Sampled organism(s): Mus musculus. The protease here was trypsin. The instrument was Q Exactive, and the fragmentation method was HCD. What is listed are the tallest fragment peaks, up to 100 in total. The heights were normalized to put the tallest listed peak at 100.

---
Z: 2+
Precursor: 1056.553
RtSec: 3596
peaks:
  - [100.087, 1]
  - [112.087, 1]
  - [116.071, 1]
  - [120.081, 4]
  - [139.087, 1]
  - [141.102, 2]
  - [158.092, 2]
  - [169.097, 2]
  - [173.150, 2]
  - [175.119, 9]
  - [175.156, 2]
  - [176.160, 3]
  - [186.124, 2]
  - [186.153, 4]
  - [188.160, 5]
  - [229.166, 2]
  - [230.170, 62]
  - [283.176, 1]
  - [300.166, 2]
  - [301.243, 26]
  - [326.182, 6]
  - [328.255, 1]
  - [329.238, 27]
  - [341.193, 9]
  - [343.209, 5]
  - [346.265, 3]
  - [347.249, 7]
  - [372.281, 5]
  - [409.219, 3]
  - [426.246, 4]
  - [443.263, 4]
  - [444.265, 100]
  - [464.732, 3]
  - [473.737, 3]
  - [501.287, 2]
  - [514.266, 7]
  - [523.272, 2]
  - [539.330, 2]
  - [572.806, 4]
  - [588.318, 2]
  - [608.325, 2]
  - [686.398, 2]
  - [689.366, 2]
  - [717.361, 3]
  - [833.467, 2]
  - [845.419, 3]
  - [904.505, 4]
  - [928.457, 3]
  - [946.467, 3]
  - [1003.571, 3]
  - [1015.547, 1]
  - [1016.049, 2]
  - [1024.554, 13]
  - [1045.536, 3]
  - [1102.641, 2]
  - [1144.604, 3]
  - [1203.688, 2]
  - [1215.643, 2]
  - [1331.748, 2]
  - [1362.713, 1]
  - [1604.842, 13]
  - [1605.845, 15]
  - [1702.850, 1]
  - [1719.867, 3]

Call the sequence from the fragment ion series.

The precursor's neutral mass is 2111.091 Da, given m/z 1056.553 and charge 2+.

b series, reading in from the N-terminus, initial value a proton (1.007):
b1 329.238: +328.231 = V with the terminal +229.16
b2 444.265: +115.027 = a gap consistent with D
b3 501.287: +57.022 = G
b4 588.318: +87.031 = S
b5 717.361: +129.043 = E
b6 845.419: +128.058 = Q
b7 946.467: +101.048 = T
b8 1045.536: +99.069 = V
b9 1144.604: +99.068 = V
b10 1215.643: +71.039 = A
b11 1362.713: +147.070 = F
From the last b ion to the whole peptide (MH+ - H2O): 731.38 = a stretch that the mass alone does not identify

These steps get as far as (tmt)-V[115.027]GSEQTVVAF[731.38], leaving the gaps open.

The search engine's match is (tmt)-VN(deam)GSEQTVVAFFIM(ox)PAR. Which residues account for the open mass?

- N(deam): calculated 115.027, observed 115.027
- FIM(ox)PAR: calculated 731.379, observed 731.38
The whole peptide comes to 2111.092 Da, against 2111.091 measured.

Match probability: 0.99
Fragment assignments: 175.119: y1, 343.209: y3, 329.238: b1, 444.265: b2, 501.287: b3, 588.318: b4, 717.361: b5, 845.419: b6, 946.467: b7, 1045.536: b8, 1144.604: b9, 1215.643: b10, 1362.713: b11, 158.092: y1-NH3, 326.182: y3-NH3, 426.246: y4-CH4SO, 539.330: y5-CH4SO, 686.398: y6-CH4SO, 833.467: y7-CH4SO, 904.505: y8-CH4SO, 1003.571: y9-CH4SO, 1102.641: y10-CH4SO, 1203.688: y11-CH4SO, 1331.748: y12-CH4SO, 689.366: y12-H2O++, 1719.867: y16-CH4SO, 928.457: b7-H2O, 1604.842: b13-H2O, 1605.845: b13-NH3, 301.243: a1, 1024.554: precursor-CH4SO++, 141.102: internal PA-CO, 169.097: internal PA, 112.087: R-NH3 immonium, 120.081: F immonium, 230.170: intact tag